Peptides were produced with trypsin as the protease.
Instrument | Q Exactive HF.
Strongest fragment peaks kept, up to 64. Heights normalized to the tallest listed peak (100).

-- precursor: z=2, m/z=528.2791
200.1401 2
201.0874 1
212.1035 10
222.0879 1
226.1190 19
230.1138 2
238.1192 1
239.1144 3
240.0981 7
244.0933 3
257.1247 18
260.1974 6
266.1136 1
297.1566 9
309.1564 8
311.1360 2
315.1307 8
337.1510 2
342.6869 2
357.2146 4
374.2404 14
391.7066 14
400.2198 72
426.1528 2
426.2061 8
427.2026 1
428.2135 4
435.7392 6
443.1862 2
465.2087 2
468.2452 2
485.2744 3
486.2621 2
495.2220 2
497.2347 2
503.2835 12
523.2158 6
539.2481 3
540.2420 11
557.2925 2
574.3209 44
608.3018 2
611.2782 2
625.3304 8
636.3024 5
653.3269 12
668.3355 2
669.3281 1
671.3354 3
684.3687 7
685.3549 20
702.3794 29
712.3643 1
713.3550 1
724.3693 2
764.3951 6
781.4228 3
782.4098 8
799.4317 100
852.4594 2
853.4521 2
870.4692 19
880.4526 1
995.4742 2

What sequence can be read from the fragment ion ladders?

The precursor m/z of 528.2791 at charge 2+ translates to a neutral mass of 1054.544 Da.

y ions, from the C-terminus, starting at water plus a proton (19.018):
y2 260.1974: +241.1796 = tentatively K + L/I, order unknown
y3 374.2404: +114.0430 = N
y4 503.2835: +129.0431 = E
y5 574.3209: +71.0374 = A
y6 702.3794: +128.0585 = Q
y7 799.4317: +97.0523 = P
y8 870.4692: +71.0375 = A
Whole peptide (MH+) minus the last y ion: 185.08 = tentatively A + N, or G + Q, order unknown

So far the sequence reads [185.08]APQAEN[241.1796], with masses in place of the unread parts.

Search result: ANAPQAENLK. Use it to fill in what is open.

185.08: AN, 185.080 by calculation
241.1796: LK, 241.179 by calculation
Its calculated mass is 1054.541 Da, and the precursor gives 1054.544.

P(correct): 0.99
Fragment ions: 201.0874 internal AE, 226.1190 internal PQ, 239.1144 b3-H2O+, 240.0981 b3-NH3+, 244.0933 internal EN, 257.1247 b3+, 260.1974 y2+, 297.1566 internal APQ, 315.1307 internal AEN, 337.1510 b4-NH3+, 342.6869 y6-H2O++, 357.2146 y3-NH3+, 374.2404 y3+, 391.7066 y7-NH3++, 400.2198 y7++, 428.2135 internal AENL, 435.7392 y8++, 443.1862 internal QAEN, 465.2087 b5-NH3+, 485.2744 y4-H2O+, 486.2621 y4-NH3+, 503.2835 y4+, 540.2420 internal PQAEN, 557.2925 y5-NH3+, 574.3209 y5+, 653.3269 internal PQAENL, 684.3687 y6-H2O+, 685.3549 y6-NH3+, 702.3794 y6+, 781.4228 y7-H2O+, 782.4098 y7-NH3+, 799.4317 y7+, 852.4594 y8-H2O+, 870.4692 y8+